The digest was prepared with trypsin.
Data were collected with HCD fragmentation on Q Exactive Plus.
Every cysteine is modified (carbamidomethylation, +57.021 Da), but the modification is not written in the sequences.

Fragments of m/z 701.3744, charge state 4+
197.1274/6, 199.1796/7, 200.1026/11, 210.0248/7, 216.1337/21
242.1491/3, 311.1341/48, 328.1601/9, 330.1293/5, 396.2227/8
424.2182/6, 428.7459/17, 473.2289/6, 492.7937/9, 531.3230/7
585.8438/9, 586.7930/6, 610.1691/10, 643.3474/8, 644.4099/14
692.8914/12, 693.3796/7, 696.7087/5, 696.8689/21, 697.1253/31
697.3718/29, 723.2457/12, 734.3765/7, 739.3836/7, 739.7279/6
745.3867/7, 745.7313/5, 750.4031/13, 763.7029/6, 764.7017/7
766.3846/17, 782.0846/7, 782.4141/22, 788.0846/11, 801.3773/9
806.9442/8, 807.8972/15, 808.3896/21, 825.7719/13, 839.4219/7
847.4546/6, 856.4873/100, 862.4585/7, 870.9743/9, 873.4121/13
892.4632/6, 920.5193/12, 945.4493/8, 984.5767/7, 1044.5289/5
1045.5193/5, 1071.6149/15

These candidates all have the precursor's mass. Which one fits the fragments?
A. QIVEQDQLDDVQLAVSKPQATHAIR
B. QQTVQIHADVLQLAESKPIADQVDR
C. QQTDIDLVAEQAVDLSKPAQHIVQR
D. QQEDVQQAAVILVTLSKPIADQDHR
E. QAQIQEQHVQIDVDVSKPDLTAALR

E, that is, QAQIQEQHVQIDVDVSKPDLTAALR. Matches among the b and y ions: 2 for A, 0 for B, 1 for C, 0 for D and 18 for E.

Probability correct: 99%
Peak annotations: 531.3230: y5, 644.4099: y6 +L, 856.4873: y8 +PD, 428.7459: y8(2+), 984.5767: y9 +K, 492.7937: y9(2+), 1071.6149: y10 +S, 585.8438: y11(2+) +V, 692.8914: y13(2+) +VD, 750.4031: y14(2+) +D, 806.9442: y15(2+) +I, 870.9743: y16(2+) +Q, 920.5193: y17(2+) +V, 745.3867: y20(3+) +EQH, 788.0846: y21(3+) +Q, 825.7719: y22(3+) +I, 200.1026: b2 +QA, 328.1601: b3 +Q, 862.4585: y16-17(2+), 311.1341: b3-17, 424.2182: b4-17, 808.3896: b7-18, 945.4493: b8-18, 473.2289: b8-18(2+), 1044.5289: b9-18, 586.7930: b10-18(2+), 807.8972: b14-18(2+), 696.8689: precursor-18(4+), 216.1337: internal SK, 242.1491: internal QI, 330.1293: internal DVD, 697.1253: precursor-18(4+) M+1, 697.3718: precursor-18(4+) M+2